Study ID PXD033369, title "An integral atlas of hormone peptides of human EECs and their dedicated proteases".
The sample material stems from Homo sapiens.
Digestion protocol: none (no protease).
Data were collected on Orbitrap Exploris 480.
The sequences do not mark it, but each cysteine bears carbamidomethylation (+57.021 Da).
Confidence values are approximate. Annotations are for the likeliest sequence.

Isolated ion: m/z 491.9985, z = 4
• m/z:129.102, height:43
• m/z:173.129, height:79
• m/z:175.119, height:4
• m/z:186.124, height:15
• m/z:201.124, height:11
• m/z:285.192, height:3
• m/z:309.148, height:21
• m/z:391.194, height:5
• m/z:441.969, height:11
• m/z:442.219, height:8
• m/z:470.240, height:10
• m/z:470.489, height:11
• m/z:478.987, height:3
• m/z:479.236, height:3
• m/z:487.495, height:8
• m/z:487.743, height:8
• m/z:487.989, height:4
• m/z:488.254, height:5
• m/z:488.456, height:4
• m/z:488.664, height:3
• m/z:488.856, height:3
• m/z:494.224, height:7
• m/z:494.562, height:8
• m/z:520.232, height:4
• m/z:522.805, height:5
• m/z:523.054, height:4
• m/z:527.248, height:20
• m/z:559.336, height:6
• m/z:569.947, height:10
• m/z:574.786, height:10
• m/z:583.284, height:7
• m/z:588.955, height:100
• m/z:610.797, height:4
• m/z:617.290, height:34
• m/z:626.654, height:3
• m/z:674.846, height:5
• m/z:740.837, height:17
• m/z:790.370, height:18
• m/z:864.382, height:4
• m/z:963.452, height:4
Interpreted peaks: y15+++ 588.955, a2+ 173.129, y5+ 617.290, y5++ 309.148, y13+++ 527.248, y13++ 790.370, y12++ 740.837, GK internal 186.124, y16++++ iso1 470.489, b2+ 201.124, y15++++ 441.969, y16++++ 470.240, y14+++ 569.947, prec-H2O++++ 487.495, y12+++ iso1 494.562, y15++++ iso1 442.219, prec-NH3++++ 487.743, y12+++ 494.224, b12++ 674.846, y3+ 391.194, prec-NH3++++ iso1 487.989, y4+ 520.232, b11++ 610.797, y1+ 175.119, GKV internal 285.192, y16+++ 626.654
Plausible peptides: {"SLGKVGTRCCTKPESER": "near certain"}
Bond coverage: 10 of 16; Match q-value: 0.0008; Residues whose order the peaks leave open: G6-T11, S15-E16